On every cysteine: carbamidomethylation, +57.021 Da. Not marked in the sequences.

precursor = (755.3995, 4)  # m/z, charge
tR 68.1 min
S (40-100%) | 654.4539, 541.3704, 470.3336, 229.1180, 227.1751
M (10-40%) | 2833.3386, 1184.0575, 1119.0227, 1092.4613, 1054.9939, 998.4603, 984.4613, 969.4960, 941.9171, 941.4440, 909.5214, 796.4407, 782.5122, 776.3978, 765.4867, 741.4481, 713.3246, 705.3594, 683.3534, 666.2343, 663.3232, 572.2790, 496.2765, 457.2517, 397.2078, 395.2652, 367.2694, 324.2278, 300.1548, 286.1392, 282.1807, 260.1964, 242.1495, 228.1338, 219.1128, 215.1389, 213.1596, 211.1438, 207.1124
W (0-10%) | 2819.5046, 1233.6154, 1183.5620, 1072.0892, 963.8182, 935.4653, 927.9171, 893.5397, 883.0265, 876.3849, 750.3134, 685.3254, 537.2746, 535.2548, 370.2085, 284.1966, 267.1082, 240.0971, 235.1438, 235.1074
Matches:
- LDAFEHYTDYNEVREILQQIAPLLK: 0.99
Theoretical neutral mass: 3017.5498 Da
Mass error: +6.3 ppm
Bond coverage: 13 of 24
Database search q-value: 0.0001
Protein match: 3-dehydroquinate dehydratase (aroD_1, A0A173TZM0)
Peak identities: [(211.1438, "internal PL"), (219.1128, "internal AF"), (227.1751, "internal IL"), (229.1180, "b2"), (242.1495, "internal LQ"), (260.1964, "y2"), (267.1082, "internal EH"), (282.1807, "internal IAP"), (300.1548, "b3"), (324.2278, "internal PLL"), (370.2085, "internal LQQ"), (395.2652, "internal IAPL"), (470.3336, "y4"), (541.3704, "y5"), (654.4539, "y6"), (685.3254, "a6"), (713.3246, "b6"), (765.4867, "y7-17"), (782.5122, "y7"), (876.3849, "b7"), (893.5397, "y8-17"), (941.9171, "b15^2"), (998.4603, "b16^2"), (1054.9939, "b17^2"), (1072.0892, "y18^2"), (1092.4613, "b9"), (1119.0227, "b18^2")]

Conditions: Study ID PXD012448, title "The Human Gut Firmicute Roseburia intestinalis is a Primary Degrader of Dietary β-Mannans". The biological material was derived from Roseburia intestinalis L1-82. The sample: strain: L1-82; genome: PRJNA30005; medium: YCFA with 0.5% glucose; time: mid-exponential phase. Proteolytic enzyme: trypsin. How were the spectra acquired? On Q Exactive, using HCD.